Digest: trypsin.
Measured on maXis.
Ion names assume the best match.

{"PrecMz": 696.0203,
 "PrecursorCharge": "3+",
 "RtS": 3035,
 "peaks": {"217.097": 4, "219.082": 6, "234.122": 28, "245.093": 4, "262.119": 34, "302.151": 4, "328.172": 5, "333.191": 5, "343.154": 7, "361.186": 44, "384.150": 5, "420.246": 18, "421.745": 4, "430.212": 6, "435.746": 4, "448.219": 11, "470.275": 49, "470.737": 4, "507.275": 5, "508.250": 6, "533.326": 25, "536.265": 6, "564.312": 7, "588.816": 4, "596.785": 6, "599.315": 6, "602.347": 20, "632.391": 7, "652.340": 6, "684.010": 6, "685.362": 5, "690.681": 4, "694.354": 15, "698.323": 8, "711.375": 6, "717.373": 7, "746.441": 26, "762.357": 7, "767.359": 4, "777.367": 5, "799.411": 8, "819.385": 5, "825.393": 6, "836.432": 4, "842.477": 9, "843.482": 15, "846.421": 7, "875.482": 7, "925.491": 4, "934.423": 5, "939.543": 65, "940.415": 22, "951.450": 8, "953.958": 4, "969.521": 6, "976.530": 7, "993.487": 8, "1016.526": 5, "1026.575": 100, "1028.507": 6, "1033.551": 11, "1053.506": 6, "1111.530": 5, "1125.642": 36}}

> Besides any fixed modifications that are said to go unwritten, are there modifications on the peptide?
No, there is none to report.

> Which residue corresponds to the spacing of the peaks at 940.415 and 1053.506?
Difference 113.091, in line with leucine or isoleucine (L/I) (residue mass 113.084).

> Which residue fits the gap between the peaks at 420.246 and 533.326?
Here the gap is 113.080, a match for leucine or isoleucine (L/I) with its residue mass of 113.084.

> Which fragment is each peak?
b2 219.08
y4 420.25
y5 533.33
y7 746.44
b15(2+) 777.37
b8 825.39
y8 875.48
y18-H2O(2+) 925.49
b9 940.42
y9 976.53
y10-NH3 1016.53
y10 1033.55
b10 1053.51

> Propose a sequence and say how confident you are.
- SMGVDHVVDLGTENVISSVK - 99%

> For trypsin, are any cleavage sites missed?
Count: 0.